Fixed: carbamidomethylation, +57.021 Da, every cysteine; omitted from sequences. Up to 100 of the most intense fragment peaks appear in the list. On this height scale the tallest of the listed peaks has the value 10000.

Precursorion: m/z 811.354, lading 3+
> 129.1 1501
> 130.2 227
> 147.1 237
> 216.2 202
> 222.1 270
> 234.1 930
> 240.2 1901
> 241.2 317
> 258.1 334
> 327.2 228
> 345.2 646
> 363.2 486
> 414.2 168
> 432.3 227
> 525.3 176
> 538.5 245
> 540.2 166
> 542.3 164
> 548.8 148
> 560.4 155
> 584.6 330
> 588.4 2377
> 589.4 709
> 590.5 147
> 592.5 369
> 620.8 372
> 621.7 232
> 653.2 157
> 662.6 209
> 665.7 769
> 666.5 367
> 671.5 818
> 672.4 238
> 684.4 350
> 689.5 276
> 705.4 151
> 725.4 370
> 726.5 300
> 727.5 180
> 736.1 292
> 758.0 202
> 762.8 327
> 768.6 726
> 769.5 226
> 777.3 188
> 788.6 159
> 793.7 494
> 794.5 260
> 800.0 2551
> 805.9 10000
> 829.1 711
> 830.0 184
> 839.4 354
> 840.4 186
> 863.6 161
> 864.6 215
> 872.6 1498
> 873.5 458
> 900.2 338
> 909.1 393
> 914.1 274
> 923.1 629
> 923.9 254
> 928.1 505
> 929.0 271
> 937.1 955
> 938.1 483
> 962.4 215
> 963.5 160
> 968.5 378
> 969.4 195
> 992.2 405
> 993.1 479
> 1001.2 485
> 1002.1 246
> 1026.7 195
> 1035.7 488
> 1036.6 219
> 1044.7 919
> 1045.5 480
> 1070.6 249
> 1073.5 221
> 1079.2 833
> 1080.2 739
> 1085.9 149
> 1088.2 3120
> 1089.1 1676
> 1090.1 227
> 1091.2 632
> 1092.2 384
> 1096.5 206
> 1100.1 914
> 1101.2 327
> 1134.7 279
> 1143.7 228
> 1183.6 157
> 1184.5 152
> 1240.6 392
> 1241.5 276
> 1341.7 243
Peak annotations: 147.1 = y1 +K; 234.1 = y2 +S; 588.4 = y5 +PQE; 725.4 = y6 +H; 839.4 = y7 +N; 968.5 = y8 +E; 1096.5 = y9 +Q; 1240.6 = y11 +GS; 620.8 = y11 2+; 1341.7 = y12 +T; 671.5 = y12 2+; 829.1 = y15 2+ +GEE; 872.6 = y16 2+ +S; 937.1 = y17 2+ +E; 1044.7 = y19 2+ +SQ; 1088.2 = y20 2+ +S; 258.1 = b2 +EK; 432.3 = b4 +SS; 689.5 = b6 +QE; 962.4 = b9 +SGE; 1100.1 = b20 2+; 129.1 = y1-H2O; 216.2 = y2-H2O; 1079.2 = y20-H2O 2+; 240.2 = b2-H2O; 327.2 = b3-H2O; 1073.5 = b10-H2O; 589.4 = y5 iso1; 840.4 = y7 iso1; 963.5 = b9 iso1; 969.4 = y8 iso1; 1241.5 = y11 iso1
Candidate: EKSSQESGEETGSQENHPQESK - secure, 99%
Theoretical neutral mass: 2431.0371 Da | Bond coverage: 16 of 21 | Observed mass: 2431.040 Da | Order taken from the database: E1-K2, G8-E9, G12-S13, P18-E20

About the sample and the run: The sample was sourced from Homo sapiens. The study asks whether pregnancy-related proteins in cerebrospinal fluid are associated with preeclampsia. CSF collected at spinal anesthesia from preeclamptic women, normotensive pregnant women and non-pregnant women was compared by label-free proteomics. CSF (1 mL) taken before anesthetic administration, centrifuged within one hour, stored at -80 °C; label-free LC-MS/MS on an Orbitrap Fusion Lumos. Sample details: material: cerebrospinal fluid; clinical group: preeclampsia. The digestion used trypsin. Acquisition was done on Orbitrap Fusion Lumos. Low-resolution MS/MS; allow 0.5 m/z on fragment masses.